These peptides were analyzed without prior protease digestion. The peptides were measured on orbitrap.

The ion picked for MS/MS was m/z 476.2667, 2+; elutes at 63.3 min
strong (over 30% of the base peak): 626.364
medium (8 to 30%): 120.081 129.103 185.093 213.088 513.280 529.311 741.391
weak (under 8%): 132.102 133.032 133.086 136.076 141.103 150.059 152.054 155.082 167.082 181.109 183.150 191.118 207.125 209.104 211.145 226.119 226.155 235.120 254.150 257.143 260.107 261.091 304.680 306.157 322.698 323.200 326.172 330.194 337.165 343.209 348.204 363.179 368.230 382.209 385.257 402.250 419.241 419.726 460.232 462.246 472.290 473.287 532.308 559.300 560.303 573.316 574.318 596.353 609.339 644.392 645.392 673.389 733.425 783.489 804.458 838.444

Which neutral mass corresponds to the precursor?
Taking the proton mass 1.00728 off the m/z and then multiplying by 2 gives 950.519 Da.

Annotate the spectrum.
m/z 132.102: y1 +L
m/z 385.257: y3 +PR
m/z 472.290: y4 +S
m/z 529.311: y5 +G
m/z 626.364: y6 +P
m/z 741.391: y7 +D
m/z 838.444: y8 +P
m/z 419.726: y8++
m/z 211.145: b2 +LP
m/z 326.172: b3 +D
m/z 368.230: y3-NH3
m/z 609.339: y6-NH3
m/z 304.680: y6-H2O++
m/z 183.150: a2
m/z 155.082: PG internal
m/z 167.082: SP-H2O internal
m/z 185.093: SP internal
m/z 213.088: PD internal

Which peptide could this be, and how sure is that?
{"LPDPGSPRL": "99%"}

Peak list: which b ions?
b2 and b3.

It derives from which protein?
Protein FAM83G (FAM83G, A6ND36), residues 755 to 763.

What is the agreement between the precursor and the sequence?
Using the theoretical m/z of 476.2665, one obtains an error of +0.3 ppm.